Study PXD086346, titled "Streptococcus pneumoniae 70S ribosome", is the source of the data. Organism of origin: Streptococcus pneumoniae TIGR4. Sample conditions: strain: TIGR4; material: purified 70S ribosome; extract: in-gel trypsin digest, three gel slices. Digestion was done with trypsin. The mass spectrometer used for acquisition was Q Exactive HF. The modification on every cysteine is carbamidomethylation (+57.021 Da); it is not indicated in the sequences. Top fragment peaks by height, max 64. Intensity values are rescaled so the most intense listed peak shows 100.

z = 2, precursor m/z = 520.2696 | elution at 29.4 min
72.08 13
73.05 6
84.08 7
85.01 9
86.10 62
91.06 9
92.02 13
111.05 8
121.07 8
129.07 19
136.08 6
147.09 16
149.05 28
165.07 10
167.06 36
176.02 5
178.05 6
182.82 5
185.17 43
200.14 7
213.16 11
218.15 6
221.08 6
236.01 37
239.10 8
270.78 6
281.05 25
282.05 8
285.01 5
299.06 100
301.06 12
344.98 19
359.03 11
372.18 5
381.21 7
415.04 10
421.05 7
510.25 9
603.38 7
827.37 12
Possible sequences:
* IVTTDEYAK (confidence 99%)
Formula: C46H74N10O17 | Monoisotopic mass: 1038.5233 Da | From protein: Oligopeptide-binding protein AliB (aliB, P0A4G0) | Location: 619-627 | Species: Streptococcus pneumoniae | Neutral mass: 1038.525 Da | Stretches of unproven order: I1-V2, T3-D5, A8-K9
Fragment assignments: imm. V = 72.08; imm. K-NH3 = 84.08; imm. L/I = 86.10; imm. Y = 136.08; a2 = 185.17; y2-H2O = 200.14; b2 = 213.16; y2 = 218.15; y3 = 381.21; y4 = 510.25; y7 = 827.37